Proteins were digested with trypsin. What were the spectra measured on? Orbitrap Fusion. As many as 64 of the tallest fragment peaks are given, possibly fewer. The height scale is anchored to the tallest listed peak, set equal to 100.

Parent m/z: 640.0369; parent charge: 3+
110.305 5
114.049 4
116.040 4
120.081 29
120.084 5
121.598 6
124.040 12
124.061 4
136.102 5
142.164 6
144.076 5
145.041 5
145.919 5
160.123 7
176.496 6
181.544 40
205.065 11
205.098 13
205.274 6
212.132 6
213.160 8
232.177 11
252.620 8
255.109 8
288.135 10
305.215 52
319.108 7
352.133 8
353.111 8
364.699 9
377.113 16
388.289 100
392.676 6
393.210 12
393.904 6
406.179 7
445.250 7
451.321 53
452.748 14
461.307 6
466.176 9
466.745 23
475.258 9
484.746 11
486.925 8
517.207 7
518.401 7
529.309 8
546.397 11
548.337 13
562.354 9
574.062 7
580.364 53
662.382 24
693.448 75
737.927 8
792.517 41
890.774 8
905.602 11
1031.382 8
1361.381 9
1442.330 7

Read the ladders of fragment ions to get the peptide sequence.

In neutral form, the 3+ precursor at m/z 640.0369 has a mass of 1917.089 Da.

y ions in order from the C-terminus, measured from water plus a proton (19.018):
y1 451.321: +432.303 = K(+304.21)
y2 580.364: +129.043 = E
y3 693.448: +113.084 = L/I
y4 792.517: +99.069 = V
y5 905.602: +113.085 = L/I
Between the last y ion and the whole peptide (MH+): 1012.49 = a gap of unknown composition

b-ion series, N-terminus onward, starting at 1.007 (a proton):
b2 205.098: +204.091 = a gap that fits F + G (order open)
b3 352.133: +147.035 = M(+15.99)
b4 466.176: +114.043 = N

Across the two ladders, b 466.176 to the complement of y 905.602: 547.33 = a gap that fits D + K(+304.21) (order open)

Putting the steps together: (204.091 Da)M(ox)N(547.33 Da)LVLEK(tmtpro). This is not a full sequence. L stands for leucine or isoleucine, which have the same mass.

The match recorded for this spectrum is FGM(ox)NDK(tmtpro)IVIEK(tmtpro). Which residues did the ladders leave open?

204.091 Da is FG, whose residues add up to 204.090.
547.33 Da is DK(tmtpro), whose residues add up to 547.329.
Peptide mass: 1917.089 Da (calculated).

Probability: 0.99
Matched peaks: y1 at 451.321; y2 at 580.364; y3 at 693.448; y4 at 792.517; y5 at 905.602; b2 at 205.098; b3 at 352.133; b4 at 466.176; y2-H2O at 562.354; b3-CH4SO at 288.135; b5-CH4SO at 517.207; GM(ox)N internal at 319.108; M(ox)ND internal at 377.113; NDK(tmtpro) internal at 662.382; imm. F at 120.081; intact tag at 305.215